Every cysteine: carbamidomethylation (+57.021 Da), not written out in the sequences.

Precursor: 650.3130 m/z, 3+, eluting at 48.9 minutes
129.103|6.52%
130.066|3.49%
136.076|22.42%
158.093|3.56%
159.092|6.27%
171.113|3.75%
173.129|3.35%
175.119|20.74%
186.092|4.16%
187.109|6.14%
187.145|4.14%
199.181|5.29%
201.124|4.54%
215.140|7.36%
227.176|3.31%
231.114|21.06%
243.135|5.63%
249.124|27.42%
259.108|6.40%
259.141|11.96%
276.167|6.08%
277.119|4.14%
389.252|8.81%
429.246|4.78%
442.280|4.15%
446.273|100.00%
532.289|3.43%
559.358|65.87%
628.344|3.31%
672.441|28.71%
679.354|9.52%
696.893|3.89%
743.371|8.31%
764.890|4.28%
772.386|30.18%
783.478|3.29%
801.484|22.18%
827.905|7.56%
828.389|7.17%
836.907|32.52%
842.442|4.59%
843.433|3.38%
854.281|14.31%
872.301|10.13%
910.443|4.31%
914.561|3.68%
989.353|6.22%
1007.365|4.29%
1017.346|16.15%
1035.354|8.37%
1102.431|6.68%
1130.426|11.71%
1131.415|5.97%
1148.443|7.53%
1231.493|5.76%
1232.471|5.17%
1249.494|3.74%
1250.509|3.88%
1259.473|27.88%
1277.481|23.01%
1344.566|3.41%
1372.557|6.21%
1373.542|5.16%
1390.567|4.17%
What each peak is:
mz,ion
136.076,imm. Y
158.093,y1-NH3
171.113,int. LG
175.119,y1
187.145,int. IT-CO
199.181,int. IL-CO
215.140,int. IT
227.176,int. IL
243.135,int. LE
249.124,a2
259.108,b2-H2O
259.141,y2-NH3
276.167,y2
277.119,b2
389.252,y3
429.246,y4-NH3
446.273,y4
559.358,y5
672.441,y6
679.354,y11++
772.386,y13++
783.478,y7-H2O
801.484,y7
827.905,y14-H2O++
828.389,y14-NH3++
836.907,y14++
854.281,b7-H2O
872.301,b7
910.443,y15++
914.561,y8
1007.365,a8
1017.346,b8-H2O
1035.354,b8
1130.426,b9-H2O
1148.443,b9
1249.494,a10
1259.473,b10-H2O
1277.481,b10
1372.557,b11-H2O
1390.567,b11
Proposed peptide: EFEGEEEYLEILGITR with a sodium ion in place of a proton (+21.982 Da); the site is not settled (0.90)
Organism: Homo sapiens

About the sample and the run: Sampled organism(s): Homo sapiens. Recorded for this sample: material: lens fiber cells; extract: urea-insoluble fraction. Digestion was done with trypsin. These are HCD spectra acquired on Q Exactive.